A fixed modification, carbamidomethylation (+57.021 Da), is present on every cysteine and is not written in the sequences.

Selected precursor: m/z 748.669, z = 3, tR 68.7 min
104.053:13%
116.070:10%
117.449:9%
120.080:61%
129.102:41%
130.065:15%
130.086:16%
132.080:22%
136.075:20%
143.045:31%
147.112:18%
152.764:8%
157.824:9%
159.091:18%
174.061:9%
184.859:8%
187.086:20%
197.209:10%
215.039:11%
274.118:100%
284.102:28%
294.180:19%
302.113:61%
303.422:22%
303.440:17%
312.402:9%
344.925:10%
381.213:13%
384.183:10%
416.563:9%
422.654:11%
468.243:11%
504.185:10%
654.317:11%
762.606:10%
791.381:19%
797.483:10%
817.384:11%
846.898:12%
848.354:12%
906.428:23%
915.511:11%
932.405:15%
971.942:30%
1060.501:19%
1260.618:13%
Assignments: immonium M = 104.053; immonium F = 120.080; y1-H2O = 129.102; y1-NH3 = 130.086; immonium Y = 136.075; y1 = 147.112; immonium W = 159.091; a2 = 274.118; b2-H2O = 284.102; y2 = 294.180; b2 = 302.113; y3 = 381.213; y4 = 468.243; y5 = 654.317; y13^2+ = 791.381; y6 = 817.384; y14-H2O^2+ = 846.898; y15^2+ = 906.428; y7 = 932.405; y16^2+ = 971.942; y8 = 1060.501; y10 = 1260.618
Plausible peptides:
1. DWMTESFSSLKDYWSSFK (almost certain)
Elemental formula: C104H142N22O32S; Monoisotopic mass: 2242.9881 Da; Backbone bonds with an ion: 12 of 17; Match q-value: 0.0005; Neutral mass: 2242.985 Da; Order not shown by the fragments: D1-W2, T4-E5, S6-S8, S9-L10

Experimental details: Protease used: trypsin. MS used: Q Exactive HF-X.